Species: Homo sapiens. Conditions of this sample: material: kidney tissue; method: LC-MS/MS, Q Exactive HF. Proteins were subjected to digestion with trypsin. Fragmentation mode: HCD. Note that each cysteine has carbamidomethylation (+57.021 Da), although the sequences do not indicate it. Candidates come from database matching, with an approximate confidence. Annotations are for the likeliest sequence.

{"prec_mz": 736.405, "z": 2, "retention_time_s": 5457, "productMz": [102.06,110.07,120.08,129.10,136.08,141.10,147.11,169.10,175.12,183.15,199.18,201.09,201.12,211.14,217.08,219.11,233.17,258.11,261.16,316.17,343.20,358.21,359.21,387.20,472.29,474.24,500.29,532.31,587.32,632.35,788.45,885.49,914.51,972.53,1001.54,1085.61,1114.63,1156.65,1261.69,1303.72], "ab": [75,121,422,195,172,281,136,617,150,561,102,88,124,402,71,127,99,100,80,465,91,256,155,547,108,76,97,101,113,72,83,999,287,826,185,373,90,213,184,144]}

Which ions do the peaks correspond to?
175.12: y1 | 632.35: y5 | 788.45: y7 | 885.49: y8 | 972.53: y9 | 1085.61: y10 | 1156.65: y11 | 1303.72: y12 | 169.10: b2 | 316.17: b3 | 387.20: b4 | 500.29: b5 | 587.32: b6 | 358.21: y3-NH3 | 141.10: a2 | 359.21: a4 | 472.29: a5 | 201.12: internal-LS | 219.11: internal-AF | 120.08: imm(F)

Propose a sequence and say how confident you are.
PAFALSPGVWASLR
P(correct): 99%
Could also be: none close
Probable co-eluting peptide: PIFLSPWVGSLQK (2+, m/z 736.42): 147.11: y1 | 211.14: b2 | 532.31: y5 | 914.51: y8 | 1001.54: y9 | 1114.63: y10 | 1261.69: y11